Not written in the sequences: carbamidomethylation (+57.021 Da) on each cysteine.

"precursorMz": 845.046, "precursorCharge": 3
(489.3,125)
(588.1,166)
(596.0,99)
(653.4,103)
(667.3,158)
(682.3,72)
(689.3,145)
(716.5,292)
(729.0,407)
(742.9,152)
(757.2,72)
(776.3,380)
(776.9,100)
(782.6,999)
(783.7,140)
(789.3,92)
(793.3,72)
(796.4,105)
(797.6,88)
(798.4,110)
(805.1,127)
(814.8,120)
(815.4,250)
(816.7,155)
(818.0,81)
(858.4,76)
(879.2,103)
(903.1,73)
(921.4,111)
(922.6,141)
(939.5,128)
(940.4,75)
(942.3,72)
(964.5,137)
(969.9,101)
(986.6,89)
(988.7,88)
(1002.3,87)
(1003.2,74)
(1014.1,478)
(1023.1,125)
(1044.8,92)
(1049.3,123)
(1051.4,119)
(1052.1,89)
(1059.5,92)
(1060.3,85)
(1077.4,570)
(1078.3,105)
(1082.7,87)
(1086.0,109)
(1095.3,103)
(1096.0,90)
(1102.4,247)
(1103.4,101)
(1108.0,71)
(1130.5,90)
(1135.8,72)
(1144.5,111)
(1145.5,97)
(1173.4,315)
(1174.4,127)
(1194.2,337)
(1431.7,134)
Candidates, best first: none found
Measured neutral mass: 2532.116 Da

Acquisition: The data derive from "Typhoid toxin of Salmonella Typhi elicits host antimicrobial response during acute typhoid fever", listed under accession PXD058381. Sample source (organism): Homo sapiens. Plasma proteomics of human participants challenged with wild-type toxigenic or toxin-negative Salmonella Typhi, compared with uninfected baseline samples. The study asks which host proteins are released in response to typhoid toxin during bacteraemia. Experimental condition: material: blood plasma, immunodepleted of 14 abundant proteins. The protein sample was treated with trypsin for digestion. MS/MS on LTQ Orbitrap Elite, fragmentation by CID. MS2 resolution: low (0.5 m/z tolerance).